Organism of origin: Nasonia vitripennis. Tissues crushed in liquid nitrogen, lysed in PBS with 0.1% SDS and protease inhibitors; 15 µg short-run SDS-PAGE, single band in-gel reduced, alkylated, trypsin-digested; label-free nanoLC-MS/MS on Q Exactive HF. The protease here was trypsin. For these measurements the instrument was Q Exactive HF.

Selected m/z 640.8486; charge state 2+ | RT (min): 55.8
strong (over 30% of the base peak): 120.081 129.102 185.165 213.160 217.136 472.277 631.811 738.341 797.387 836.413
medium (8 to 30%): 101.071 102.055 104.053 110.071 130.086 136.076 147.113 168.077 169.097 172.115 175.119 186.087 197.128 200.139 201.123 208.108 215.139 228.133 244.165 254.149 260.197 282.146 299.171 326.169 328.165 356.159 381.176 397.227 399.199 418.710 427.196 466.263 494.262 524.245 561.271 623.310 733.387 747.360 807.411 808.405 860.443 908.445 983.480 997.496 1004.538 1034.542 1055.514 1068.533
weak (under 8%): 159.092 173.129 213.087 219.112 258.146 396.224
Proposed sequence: VLASLPM[+15.9949]TGTFK
Confidence: fairly high, 90%
Modifications: oxidation on M7
Cleavages seen: 4 of 11
From protein: Very long-chain fatty acid transport protein (100119540, A0A7M7H2M5)
Protein positions: 571-582
Measured neutral mass: 1279.683 Da
Marked peaks: [(104.053, "imm. M"), (120.081, "imm. F"), (129.102, "y1-18"), (130.086, "y1-17"), (147.113, "y1"), (185.165, "a2"), (213.160, "b2"), (399.199, "y7^2"), (733.387, "y7-64"), (797.387, "y7"), (997.496, "y9"), (1004.538, "y10-64"), (1068.533, "y10")]
Likely interfering peptide: QPFAVDVGYER/2 at m/z 640.82, with y1 175.119, y4 524.245, y5 623.310, y6 738.341, y8 908.445, y9 1055.514